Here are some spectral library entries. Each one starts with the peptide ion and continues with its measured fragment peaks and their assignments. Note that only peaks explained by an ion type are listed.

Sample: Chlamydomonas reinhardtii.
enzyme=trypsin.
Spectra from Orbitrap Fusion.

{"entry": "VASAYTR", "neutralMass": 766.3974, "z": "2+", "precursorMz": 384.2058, "msms": [[143.12, 44, "a2"], [158.09, 6, "y1-NH3"], [159.08, 6, "int(AS)"], [171.11, 16, "b2"], [175.12, 14, "y1"], [240.13, 6, "b3-H2O"], [258.16, 6, "y2-H2O"], [259.14, 10, "y2-NH3"], [276.17, 7, "y2"], [422.20, 10, "y3-NH3"], [439.23, 22, "y3"], [510.27, 14, "y4"], [597.30, 100, "y5"], [650.33, 8, "y6-H2O"], [668.34, 54, "y6"]]}
How sure: high, 99%

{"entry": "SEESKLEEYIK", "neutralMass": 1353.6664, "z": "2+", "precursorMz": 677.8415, "msms": [[129.10, 44, "y1-H2O"], [130.09, 47, "y1-NH3"], [136.08, 49, "imm Y"], [147.11, 100, "y1"], [189.09, 55, "a2"], [217.08, 86, "b2"], [346.12, 51, "b3"], [423.26, 55, "y3"], [560.80, 51, "y9-H2O(2+)"], [569.80, 93, "y9(2+)"], [668.83, 48, "prec-H2O(2+)"], [681.34, 44, "y5"], [794.43, 59, "y6"], [922.52, 51, "y7"], [1009.56, 46, "y8"], [1138.60, 43, "y9"], [1208.56, 63, "b10"]]}
How sure: high, 99%

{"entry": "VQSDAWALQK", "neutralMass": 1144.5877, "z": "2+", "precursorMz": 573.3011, "msms": [[129.10, 8, "y1-H2O"], [147.11, 6, "y1"], [159.09, 8, "imm W"], [211.11, 26, "b2-NH3"], [228.13, 45, "b2"], [257.16, 5, "y2-H2O"], [258.14, 8, "y2-NH3"], [274.10, 5, "int(SDA)"], [275.17, 19, "y2"], [315.17, 4, "b3"], [388.26, 19, "y3"], [402.16, 5, "int(QSDA)"], [459.29, 30, "y4"], [460.18, 7, "int(SDAW)"], [514.76, 22, "y9-H2O(2+)"], [564.30, 5, "prec-H2O(2+)"], [645.37, 12, "y5"], [716.41, 15, "y6"], [831.44, 13, "y7"], [918.47, 100, "y8"], [1029.50, 19, "y9-NH3"], [1046.53, 5, "y9"]]}
How sure: high, 99%